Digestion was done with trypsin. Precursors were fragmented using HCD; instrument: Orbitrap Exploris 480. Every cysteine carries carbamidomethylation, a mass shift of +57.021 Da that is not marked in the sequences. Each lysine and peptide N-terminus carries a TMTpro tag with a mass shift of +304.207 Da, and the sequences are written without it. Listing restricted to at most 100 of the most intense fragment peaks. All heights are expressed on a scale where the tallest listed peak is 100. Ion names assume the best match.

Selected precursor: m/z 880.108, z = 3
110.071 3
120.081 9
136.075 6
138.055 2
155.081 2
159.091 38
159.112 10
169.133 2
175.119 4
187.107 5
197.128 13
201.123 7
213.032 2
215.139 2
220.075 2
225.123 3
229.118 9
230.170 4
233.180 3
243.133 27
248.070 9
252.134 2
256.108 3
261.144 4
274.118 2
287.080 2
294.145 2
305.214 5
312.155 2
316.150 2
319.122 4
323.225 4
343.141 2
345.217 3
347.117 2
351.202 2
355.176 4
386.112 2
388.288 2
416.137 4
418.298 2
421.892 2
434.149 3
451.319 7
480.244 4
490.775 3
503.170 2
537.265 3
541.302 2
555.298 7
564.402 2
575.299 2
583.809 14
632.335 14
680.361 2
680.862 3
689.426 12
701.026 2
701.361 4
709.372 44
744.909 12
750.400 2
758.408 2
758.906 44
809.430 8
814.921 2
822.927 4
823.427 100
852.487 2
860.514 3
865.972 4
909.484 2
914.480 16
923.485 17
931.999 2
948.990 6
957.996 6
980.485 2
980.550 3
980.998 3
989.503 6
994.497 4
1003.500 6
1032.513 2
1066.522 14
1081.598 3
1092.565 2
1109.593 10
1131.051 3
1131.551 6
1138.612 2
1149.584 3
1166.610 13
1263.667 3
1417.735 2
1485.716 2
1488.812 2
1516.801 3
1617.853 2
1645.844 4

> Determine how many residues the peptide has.
20 residues in total.

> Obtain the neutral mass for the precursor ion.
2637.302 Da, obtained as 3 × (m/z − 1.00728).

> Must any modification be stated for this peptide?
Modifications to report: none.

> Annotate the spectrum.
y2+ +EL: 261.144
b3+ +RLD: 689.426
b3++: 345.217
b4+ +Y: 852.487
b5+ +Q: 980.550
b5++: 490.775
b6+ +E: 1109.593
b6++: 555.298
b7+ +G: 1166.610
b7++: 583.809
b8+ +P: 1263.667
b8++: 632.335
b9++ +P: 680.862
b10+ +G: 1417.735
b10++: 709.372
b11+ +V: 1516.801
b11++: 758.906
b12+ +E: 1645.844
b12++: 823.427
b14++ +IS: 923.485
b15++ +C: 1003.500
y2-H2O+: 243.133
b6-NH3+: 1092.565
b7-NH3+: 1149.584
b7-NH3++: 575.299
b11-NH3++: 750.400
b12-NH3++: 814.921
b14-H2O++: 914.480
b15-H2O++: 994.497
b17-H2O++: 1131.051
b17-NH3++: 1131.551
a6+: 1081.598
a7+: 1138.612
a11+: 1488.812
a12+: 1617.853
internal GP: 155.081
internal SV-CO: 159.112
internal SV: 187.107
internal IS: 201.123
internal SC-CO: 220.075
internal LD: 229.118
internal SC: 248.070
internal GPP: 252.134
internal WS-H2O: 256.108
internal WS: 274.118
internal SVE: 316.150
internal CW-CO: 319.122
internal CW: 347.117
internal PPGV: 351.202
internal SCW-H2O: 416.137
internal SCW: 434.149
internal PPGVE: 480.244
immonium Y: 136.075
immonium W: 159.091
intact tag: 305.214

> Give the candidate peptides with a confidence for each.
RLDYQEGPPGVEISCWSVEL (confidence 99%)

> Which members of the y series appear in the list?
y2.

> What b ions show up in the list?
b3, b4, b5, b6, b7, b8, b9, b10, b11, b12, b14 and b15.